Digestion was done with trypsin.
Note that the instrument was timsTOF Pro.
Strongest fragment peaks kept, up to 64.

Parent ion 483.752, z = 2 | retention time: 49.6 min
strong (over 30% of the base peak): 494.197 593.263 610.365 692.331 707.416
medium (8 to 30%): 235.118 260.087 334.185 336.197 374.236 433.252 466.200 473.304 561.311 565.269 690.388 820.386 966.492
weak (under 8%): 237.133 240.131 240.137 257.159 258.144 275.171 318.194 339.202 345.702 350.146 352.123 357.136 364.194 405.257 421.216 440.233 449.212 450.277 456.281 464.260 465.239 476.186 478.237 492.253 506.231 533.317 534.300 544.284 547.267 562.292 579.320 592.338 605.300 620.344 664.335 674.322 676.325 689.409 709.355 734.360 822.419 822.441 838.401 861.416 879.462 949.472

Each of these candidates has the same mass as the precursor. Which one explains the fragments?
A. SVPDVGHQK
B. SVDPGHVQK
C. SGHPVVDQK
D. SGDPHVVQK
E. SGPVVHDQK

Answer D: SGDPHVVQK.

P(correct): 0.99
Assigned peaks: 275.171 = y2 | 374.236 = y3 | 473.304 = y4 | 610.365 = y5 | 707.416 = y6 | 822.441 = y7 | 879.462 = y8 | 440.233 = y8^2 | 260.087 = b3 | 357.136 = b4 | 494.197 = b5 | 593.263 = b6 | 692.331 = b7 | 820.386 = b8 | 257.159 = y2-18 | 258.144 = y2-17 | 456.281 = y4-17 | 690.388 = y6-17 | 345.702 = y6-17^2 | 476.186 = b5-18 | 674.322 = b7-18 | 466.200 = a5 | 565.269 = a6 | 664.335 = a7 | 966.492 = parent | 235.118 = internal PH | 237.133 = internal HV | 334.185 = internal PHV | 350.146 = internal DPH | 433.252 = internal PHVV | 449.212 = internal DPHV | 464.260 = internal HVVQ | 561.311 = internal PHVVQ